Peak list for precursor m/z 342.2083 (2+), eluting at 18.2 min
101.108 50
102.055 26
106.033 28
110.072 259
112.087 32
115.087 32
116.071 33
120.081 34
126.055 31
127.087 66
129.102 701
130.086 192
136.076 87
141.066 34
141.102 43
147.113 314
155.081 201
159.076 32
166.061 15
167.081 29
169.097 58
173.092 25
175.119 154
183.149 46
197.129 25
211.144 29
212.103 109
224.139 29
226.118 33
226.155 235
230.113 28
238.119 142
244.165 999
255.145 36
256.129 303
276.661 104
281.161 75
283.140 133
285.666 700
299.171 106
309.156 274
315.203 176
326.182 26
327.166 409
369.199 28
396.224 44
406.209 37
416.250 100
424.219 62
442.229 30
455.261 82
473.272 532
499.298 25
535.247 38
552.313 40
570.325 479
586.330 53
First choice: LPTGAPK
How sure: 80%
Identified fragments:
101.108 50 imm K
102.055 26 ?
106.033 28 ?
110.072 259 ?
112.087 32 ?
115.087 32 ?
116.071 33 ?
120.081 34 ?
126.055 31 ?
127.087 66 ?
129.102 701 y1-H2O
130.086 192 y1-NH3
136.076 87 ?
141.066 34 TG-H2O internal
141.102 43 AP-CO internal
147.113 314 y1
155.081 201 ?
159.076 32 TG internal
166.061 15 ?
167.081 29 ?
169.097 58 AP internal
173.092 25 ?
175.119 154 ?
183.149 46 a2
197.129 25 ?
211.144 29 b2
212.103 109 TGA-H2O internal
224.139 29 ?
226.118 33 GAP internal
226.155 235 y2-H2O
230.113 28 TGA internal
238.119 142 PTG-H2O internal
244.165 999 y2
255.145 36 ?
256.129 303 PTG internal
276.661 104 y6-H2O++
281.161 75 ?
283.140 133 ?
285.666 700 y6++
299.171 106 ?
309.156 274 ?
315.203 176 y3
326.182 26 ?
327.166 409 PTGA internal
369.199 28 ?
396.224 44 ?
406.209 37 ?
416.250 100 ?
424.219 62 PTGAP internal
442.229 30 ?
455.261 82 y5-H2O
473.272 532 y5
499.298 25 ?
535.247 38 ?
552.313 40 y6-H2O
570.325 479 y6
586.330 53 ?

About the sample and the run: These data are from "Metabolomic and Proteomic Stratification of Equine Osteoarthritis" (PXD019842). Organism: Equus caballus. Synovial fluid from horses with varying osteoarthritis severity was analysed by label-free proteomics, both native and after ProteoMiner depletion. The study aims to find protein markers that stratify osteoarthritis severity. Experimental condition: material: synovial fluid; extract: native (no depletion). The digesting enzyme was trypsin. Acquisition was done on Q Exactive.